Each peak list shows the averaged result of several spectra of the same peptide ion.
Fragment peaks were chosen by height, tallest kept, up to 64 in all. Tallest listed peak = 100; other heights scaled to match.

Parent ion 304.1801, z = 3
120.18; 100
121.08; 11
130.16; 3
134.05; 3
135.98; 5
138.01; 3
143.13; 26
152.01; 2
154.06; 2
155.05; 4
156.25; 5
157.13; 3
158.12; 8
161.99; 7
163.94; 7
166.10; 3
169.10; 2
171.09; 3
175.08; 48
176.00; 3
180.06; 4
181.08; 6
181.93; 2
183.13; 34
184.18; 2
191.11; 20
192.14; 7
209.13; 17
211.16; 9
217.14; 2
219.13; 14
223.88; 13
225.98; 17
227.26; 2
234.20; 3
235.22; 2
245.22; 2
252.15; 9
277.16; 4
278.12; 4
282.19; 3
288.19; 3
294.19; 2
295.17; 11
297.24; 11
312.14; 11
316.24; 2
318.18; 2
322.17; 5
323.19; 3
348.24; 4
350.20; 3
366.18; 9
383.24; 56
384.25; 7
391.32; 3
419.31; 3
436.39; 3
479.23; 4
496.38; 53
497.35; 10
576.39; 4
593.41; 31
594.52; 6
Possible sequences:
1. FAVPLAHR	confident, 99%
Theoretical neutral mass: 909.5185 Da
Matched intensity: 60%
Bond coverage: 6 of 7
Order taken from the database: F1-A2
Assignments:
120.18; 100 (F immonium)
121.08; 11 (?)
130.16; 3 (?)
134.05; 3 (?)
135.98; 5 (?)
138.01; 3 (?)
143.13; 26 (?)
152.01; 2 (?)
154.06; 2 (?)
155.05; 4 (?)
156.25; 5 (?)
157.13; 3 (?)
158.12; 8 (y1-17)
161.99; 7 (?)
163.94; 7 (?)
166.10; 3 (?)
169.10; 2 (?)
171.09; 3 (?)
175.08; 48 (y1)
176.00; 3 (?)
180.06; 4 (?)
181.08; 6 (?)
181.93; 2 (?)
183.13; 34 (?)
184.18; 2 (?)
191.11; 20 (a2)
192.14; 7 (?)
209.13; 17 (?)
211.16; 9 (?)
217.14; 2 (?)
219.13; 14 (b2)
223.88; 13 (?)
225.98; 17 (?)
227.26; 2 (?)
234.20; 3 (?)
235.22; 2 (?)
245.22; 2 (?)
252.15; 9 (?)
277.16; 4 (?)
278.12; 4 (?)
282.19; 3 (?)
288.19; 3 (?)
294.19; 2 (y2-18)
295.17; 11 (y2-17)
297.24; 11 (y5^2)
312.14; 11 (y2)
316.24; 2 (?)
318.18; 2 (b3)
322.17; 5 (?)
323.19; 3 (?)
348.24; 4 (?)
350.20; 3 (?)
366.18; 9 (y3-17)
383.24; 56 (y3)
384.25; 7 (y3 isotope)
391.32; 3 (?)
419.31; 3 (?)
436.39; 3 (?)
479.23; 4 (?)
496.38; 53 (y4)
497.35; 10 (y4 isotope)
576.39; 4 (?)
593.41; 31 (y5)
594.52; 6 (y5 isotope)

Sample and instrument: Species: Zea mays. Ions fragmented via HCD. MS2 resolution: low (0.5 m/z tolerance).